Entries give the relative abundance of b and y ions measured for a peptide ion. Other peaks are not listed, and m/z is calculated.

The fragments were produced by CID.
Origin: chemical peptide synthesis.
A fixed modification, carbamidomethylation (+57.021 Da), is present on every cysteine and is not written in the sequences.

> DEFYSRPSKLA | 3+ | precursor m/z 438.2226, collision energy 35
[
166.121[1] "y3²⁺"
203.139[1] "y2"
245.077[13] "b2"
258.163[1] "y5²⁺"
331.234[1] "y3"
336.214[1] "y6²⁺"
379.730[6] "y7²⁺"
392.145[3] "b3"
448.201[1] "b7²⁺"
461.261[27] "y8²⁺"
515.319[4] "y5"
534.795[100] "y9²⁺"
555.209[1] "b4"
599.317[1] "y10²⁺"
612.306[1] "b10²⁺"
642.241[1] "b5"
671.420[1] "y6"
758.452[1] "y7"
798.342[1] "b6"
921.515[1] "y8"
1068.584[1] "y9"
]

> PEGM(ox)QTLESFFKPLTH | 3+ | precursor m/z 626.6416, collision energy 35
[
227.103[14] "b2"
234.134[1] "y4²⁺"
257.124[8] "y2"
284.124[5] "b3"
298.182[3] "y5²⁺"
370.208[1] "y3"
371.716[10] "y6²⁺"
431.159[8] "b4"
445.250[9] "y7²⁺"
467.261[44] "y4"
488.766[49] "y8²⁺"
553.287[17] "y9²⁺"
559.218[13] "b5"
595.356[26] "y5"
609.830[12] "y10²⁺"
660.266[16] "b6"
660.353[16] "y11²⁺"
742.425[49] "y6"
754.858[2] "b13²⁺"
773.350[15] "b7"
797.900[8] "y13²⁺"
826.411[100] "y14²⁺"
861.924[14] "b15²⁺"
889.493[18] "y7"
890.932[22] "y15²⁺"
902.392[25] "b8"
976.525[21] "y8"
989.424[13] "b9"
1105.568[12] "y9"
1136.493[9] "b10"
1218.652[2] "y10"
1283.561[12] "b11"
1411.656[1] "b12"
1447.758[1] "y12"
1594.793[1] "y13"
]

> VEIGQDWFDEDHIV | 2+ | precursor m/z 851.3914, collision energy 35
[
342.202[3] "b3"
368.229[2] "y3"
399.224[2] "b4"
483.256[3] "y4"
527.282[4] "b5"
588.254[1] "y9²⁺"
612.299[7] "y5"
642.309[6] "b6"
652.283[2] "y10²⁺"
680.794[3] "y11²⁺"
727.326[23] "y6"
736.310[15] "b12²⁺"
737.336[100] "y12²⁺"
792.852[23] "b13²⁺"
801.857[6] "y13²⁺"
828.389[8] "b7"
874.394[23] "y7"
975.457[7] "b8"
1060.473[21] "y8"
1090.484[6] "b9"
1175.500[25] "y9"
1219.527[2] "b10"
1303.559[5] "y10"
1334.554[2] "b11"
1360.580[30] "y11"
1471.612[2] "b12"
1473.664[8] "y12"
1584.697[1] "b13"
1602.707[1] "y13"
]

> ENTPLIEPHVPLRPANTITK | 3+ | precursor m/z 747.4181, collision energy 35
[
244.093[4] "b2"
248.160[1] "y2"
324.190[1] "y6²⁺"
345.140[3] "b3"
361.245[1] "y3"
442.193[1] "b4"
450.767[1] "y8²⁺"
462.292[1] "y4"
507.309[1] "y9²⁺"
516.261[1] "b9²⁺"
555.835[11] "y10²⁺"
576.335[1] "y5"
605.369[2] "y11²⁺"
614.322[1] "b11²⁺"
647.372[1] "y6"
668.361[2] "b6"
670.864[1] "b12²⁺"
673.899[3] "y12²⁺"
722.425[44] "y13²⁺"
786.946[45] "y14²⁺"
797.404[1] "b7"
797.441[1] "b14²⁺"
843.489[31] "y15²⁺"
889.981[1] "b16²⁺"
894.457[1] "b8"
900.031[8] "y16²⁺"
900.526[8] "y8"
948.557[100] "y17²⁺"
999.081[8] "y18²⁺"
1013.610[1] "y9"
1031.516[1] "b9"
1047.571[1] "b19²⁺"
1056.102[1] "y19²⁺"
1110.663[1] "y10"
1130.584[1] "b10"
1209.731[1] "y11"
1346.790[1] "y12"
1443.843[1] "y13"
1496.822[1] "b13"
]

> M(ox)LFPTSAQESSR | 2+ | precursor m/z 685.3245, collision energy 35
[
261.127[19] "b2"
262.151[2] "y2"
339.164[1] "y6²⁺"
349.183[2] "y3"
382.680[1] "y7²⁺"
408.195[47] "b3"
433.204[1] "y8²⁺"
478.226[2] "y4"
481.731[4] "y9²⁺"
505.248[1] "b4"
555.265[20] "y10²⁺"
606.284[4] "y5"
606.296[4] "b5"
677.321[3] "y6"
693.328[1] "b6"
764.353[5] "y7"
764.365[5] "b7"
865.401[2] "y8"
892.423[1] "b8"
962.454[100] "y9"
1021.466[1] "b9"
1108.498[1] "b10"
1109.522[15] "y10"
1195.530[1] "b11"
1222.606[1] "y11"
]

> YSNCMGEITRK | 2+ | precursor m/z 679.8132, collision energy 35
[
251.103[14] "b2"
303.214[9] "y2"
352.208[1] "y6²⁺"
365.146[15] "b3"
404.262[28] "y3"
497.744[12] "y8²⁺"
517.346[50] "y4"
525.176[16] "b4"
554.766[88] "y9²⁺"
598.282[73] "y10²⁺"
606.760[21] "b10²⁺"
646.388[37] "y5"
656.217[23] "b5"
703.410[100] "y6"
713.238[2] "b6"
834.450[67] "y7"
842.281[6] "b7"
955.365[3] "b8"
994.481[33] "y8"
1056.412[3] "b9"
1108.524[17] "y9"
1195.556[5] "y10"
1212.514[18] "b10"
]

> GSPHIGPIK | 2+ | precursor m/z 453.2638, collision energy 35
[
145.061[1] "b2"
147.113[2] "y1"
190.090[1] "b4²⁺"
242.114[1] "b3"
260.197[1] "y2"
264.181[1] "y5²⁺"
275.143[1] "b6²⁺"
332.711[3] "y6²⁺"
357.250[3] "y3"
379.172[3] "b4"
380.211[1] "b8²⁺"
381.237[100] "y7²⁺"
414.271[10] "y4"
424.753[2] "y8²⁺"
492.257[6] "b5"
527.355[7] "y5"
549.278[2] "b6"
646.331[1] "b7"
664.414[5] "y6"
759.415[7] "b8"
761.467[7] "y7"
]

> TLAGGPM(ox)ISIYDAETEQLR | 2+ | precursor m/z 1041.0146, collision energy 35
[
343.198[1] "b4"
400.219[1] "b5"
416.262[11] "y3"
497.272[1] "b6"
545.304[9] "y4"
562.765[2] "y9²⁺"
619.307[1] "y10²⁺"
644.307[3] "b7"
646.352[27] "y5"
662.823[1] "y11²⁺"
719.365[1] "y12²⁺"
757.391[25] "b8"
775.394[16] "y6"
841.409[45] "y14²⁺"
844.423[6] "b9"
846.432[34] "y7"
869.919[16] "y15²⁺"
898.430[45] "y16²⁺"
933.949[85] "y17²⁺"
957.507[16] "b10"
961.458[36] "y8"
990.491[2] "y18²⁺"
1120.571[5] "b11"
1124.522[81] "y9"
1235.598[11] "b12"
1237.606[28] "y10"
1306.635[7] "b13"
1324.638[100] "y11"
1435.677[7] "b14"
1437.722[15] "y12"
1536.725[3] "b15"
1584.757[2] "y13"
1665.768[4] "b16"
1681.810[9] "y14"
1738.832[3] "y15"
1793.826[2] "b17"
1795.853[3] "y16"
1866.890[1] "y17"
1906.910[2] "b18"
]

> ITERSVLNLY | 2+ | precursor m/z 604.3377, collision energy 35
[
182.081[4] "y1"
215.139[2] "b2"
295.165[16] "y2"
343.695[1] "b6²⁺"
409.208[9] "y3"
432.751[1] "y7²⁺"
457.259[43] "b8²⁺"
497.272[3] "y8²⁺"
500.283[54] "b4"
513.801[100] "b9²⁺"
522.292[10] "y4"
587.315[8] "b5"
621.361[1] "y5"
686.383[21] "b6"
708.393[1] "y6"
799.467[36] "b7"
864.494[1] "y7"
913.510[47] "b8"
993.536[4] "y8"
1026.594[18] "b9"
1094.584[1] "y9"
]